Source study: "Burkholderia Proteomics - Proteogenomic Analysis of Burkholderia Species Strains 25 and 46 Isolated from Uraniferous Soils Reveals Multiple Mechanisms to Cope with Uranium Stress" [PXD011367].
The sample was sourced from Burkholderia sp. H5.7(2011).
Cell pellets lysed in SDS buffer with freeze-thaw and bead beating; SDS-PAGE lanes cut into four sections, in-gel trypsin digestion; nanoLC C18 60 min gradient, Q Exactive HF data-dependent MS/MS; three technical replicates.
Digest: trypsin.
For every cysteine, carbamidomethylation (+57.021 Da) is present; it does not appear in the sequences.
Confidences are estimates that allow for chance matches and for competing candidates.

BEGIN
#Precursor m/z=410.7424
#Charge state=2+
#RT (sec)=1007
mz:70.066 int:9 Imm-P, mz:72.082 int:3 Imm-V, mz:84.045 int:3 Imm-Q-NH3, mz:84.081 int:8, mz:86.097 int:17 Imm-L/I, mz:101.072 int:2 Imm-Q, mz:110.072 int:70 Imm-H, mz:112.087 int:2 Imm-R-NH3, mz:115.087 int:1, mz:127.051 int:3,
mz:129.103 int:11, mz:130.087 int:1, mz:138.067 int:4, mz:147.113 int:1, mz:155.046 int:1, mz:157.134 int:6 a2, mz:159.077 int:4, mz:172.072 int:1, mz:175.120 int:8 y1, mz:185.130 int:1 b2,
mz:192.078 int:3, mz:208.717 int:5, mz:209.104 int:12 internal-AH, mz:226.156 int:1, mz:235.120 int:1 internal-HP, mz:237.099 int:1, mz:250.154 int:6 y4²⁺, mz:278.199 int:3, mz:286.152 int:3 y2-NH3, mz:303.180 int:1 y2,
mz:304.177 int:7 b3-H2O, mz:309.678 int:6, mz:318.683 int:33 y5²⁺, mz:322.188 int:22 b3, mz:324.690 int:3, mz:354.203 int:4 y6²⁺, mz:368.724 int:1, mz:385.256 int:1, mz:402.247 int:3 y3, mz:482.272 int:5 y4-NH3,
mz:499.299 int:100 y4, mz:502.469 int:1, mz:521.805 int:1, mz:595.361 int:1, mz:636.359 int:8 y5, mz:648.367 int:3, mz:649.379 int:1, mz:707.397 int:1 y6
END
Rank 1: LAHPVQR, 99%
Modifications: none; Molecular formula: C36H61N13O9; Order not shown by the fragments: none